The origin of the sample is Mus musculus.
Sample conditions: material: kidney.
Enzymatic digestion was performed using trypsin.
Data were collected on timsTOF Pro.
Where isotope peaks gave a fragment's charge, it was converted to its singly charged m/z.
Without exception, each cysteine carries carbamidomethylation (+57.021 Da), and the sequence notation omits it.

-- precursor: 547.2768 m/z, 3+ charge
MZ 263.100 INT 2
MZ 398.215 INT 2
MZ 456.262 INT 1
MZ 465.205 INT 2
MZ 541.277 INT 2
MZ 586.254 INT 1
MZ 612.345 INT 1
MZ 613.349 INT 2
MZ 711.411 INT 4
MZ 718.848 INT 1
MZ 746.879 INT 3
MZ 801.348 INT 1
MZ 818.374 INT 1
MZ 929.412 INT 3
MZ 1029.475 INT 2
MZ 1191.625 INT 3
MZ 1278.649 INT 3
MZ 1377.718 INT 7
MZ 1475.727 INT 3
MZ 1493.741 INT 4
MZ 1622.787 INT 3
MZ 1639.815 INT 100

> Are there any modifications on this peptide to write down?
Yes - hydroxyisobutyrylation on K11.

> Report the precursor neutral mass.
Result 1638.809 Da; calc: (m/z − 1.00728) × 3.

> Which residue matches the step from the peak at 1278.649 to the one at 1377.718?
A gap of 99.069 fits valine (V), residue mass 99.068.

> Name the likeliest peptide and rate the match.
FDVSHGSAQVK(+86.04)GHGK
Match confidence: very likely

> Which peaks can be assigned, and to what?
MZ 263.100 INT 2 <b2>
MZ 398.215 INT 2 <y4>
MZ 456.262 INT 1 <unassigned>
MZ 465.205 INT 2 <b9++>
MZ 541.277 INT 2 <prec-H2O+++>
MZ 586.254 INT 1 <b5>
MZ 612.345 INT 1 <y5>
MZ 613.349 INT 2 <unassigned>
MZ 711.411 INT 4 <y6>
MZ 718.848 INT 1 <b13++>
MZ 746.879 INT 3 <y14++>
MZ 801.348 INT 1 <b8>
MZ 818.374 INT 1 <unassigned>
MZ 929.412 INT 3 <b9>
MZ 1029.475 INT 2 <unassigned>
MZ 1191.625 INT 3 <y11>
MZ 1278.649 INT 3 <y12>
MZ 1377.718 INT 7 <y13>
MZ 1475.727 INT 3 <b14-H2O>
MZ 1493.741 INT 4 <b14>
MZ 1622.787 INT 3 <unassigned>
MZ 1639.815 INT 100 <prec>

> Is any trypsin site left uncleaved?
Missed sites: 0.

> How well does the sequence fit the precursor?
Expected m/z 547.2777; deviation -1.7 ppm.

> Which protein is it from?
Hemoglobin subunit alpha (Hba, P01942), residues 47 to 61; the same sequence is also encoded elsewhere (other genes: 7).